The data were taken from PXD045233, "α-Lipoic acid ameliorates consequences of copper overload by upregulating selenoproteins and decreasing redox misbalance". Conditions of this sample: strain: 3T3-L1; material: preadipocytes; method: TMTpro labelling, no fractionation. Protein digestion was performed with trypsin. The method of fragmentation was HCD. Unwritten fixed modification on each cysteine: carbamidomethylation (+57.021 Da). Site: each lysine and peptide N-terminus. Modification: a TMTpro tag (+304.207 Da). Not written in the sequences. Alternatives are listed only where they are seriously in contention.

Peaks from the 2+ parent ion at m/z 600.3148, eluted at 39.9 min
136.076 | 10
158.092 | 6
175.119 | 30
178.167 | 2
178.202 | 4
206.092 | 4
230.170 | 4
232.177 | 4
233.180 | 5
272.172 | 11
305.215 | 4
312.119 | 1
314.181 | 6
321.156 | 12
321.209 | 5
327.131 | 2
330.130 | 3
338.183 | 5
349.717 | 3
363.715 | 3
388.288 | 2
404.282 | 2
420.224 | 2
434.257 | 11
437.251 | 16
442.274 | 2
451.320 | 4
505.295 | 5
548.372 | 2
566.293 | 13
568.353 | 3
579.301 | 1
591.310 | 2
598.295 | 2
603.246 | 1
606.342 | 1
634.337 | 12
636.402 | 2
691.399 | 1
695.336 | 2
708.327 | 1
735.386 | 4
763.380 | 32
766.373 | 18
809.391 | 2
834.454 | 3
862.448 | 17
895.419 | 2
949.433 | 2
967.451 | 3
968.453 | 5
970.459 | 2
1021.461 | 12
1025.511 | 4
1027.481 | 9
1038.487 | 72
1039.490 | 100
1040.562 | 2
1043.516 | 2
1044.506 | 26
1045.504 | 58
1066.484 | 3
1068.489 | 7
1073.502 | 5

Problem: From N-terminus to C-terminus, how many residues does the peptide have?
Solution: Peptide length = 7 residues.

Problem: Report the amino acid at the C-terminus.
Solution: Arginine [R].

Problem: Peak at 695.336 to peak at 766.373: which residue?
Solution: Gap: 71.037 | Match: alanine (A) | Residue mass: 71.037

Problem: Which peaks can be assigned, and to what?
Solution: 136.076 imm. Y, 158.092 y(1)-NH3, 175.119 y(1), 305.215 whole tag, 312.119 AEE-H2O internal, 321.156 y(2)-NH3, 330.130 AEE internal, 338.183 y(2), 420.224 y(3)-NH3, 434.257 b(1), 437.251 y(3), 505.295 b(2), 566.293 y(4), 591.310 parent-H2O²⁺, 606.342 a(3), 634.337 b(3), 695.336 y(5), 735.386 a(4), 763.380 b(4), 766.373 y(6), 834.454 a(5), 862.448 b(5), 1025.511 b(6)

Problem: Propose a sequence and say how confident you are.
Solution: EAEEVYR
Posterior probability: 99%
Competing matches: none found

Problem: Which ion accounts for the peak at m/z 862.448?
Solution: The identity of the m/z 862.448 peak is b(5): the first 5 residues (EAEEV), charge 1+.

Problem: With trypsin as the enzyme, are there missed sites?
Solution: None present.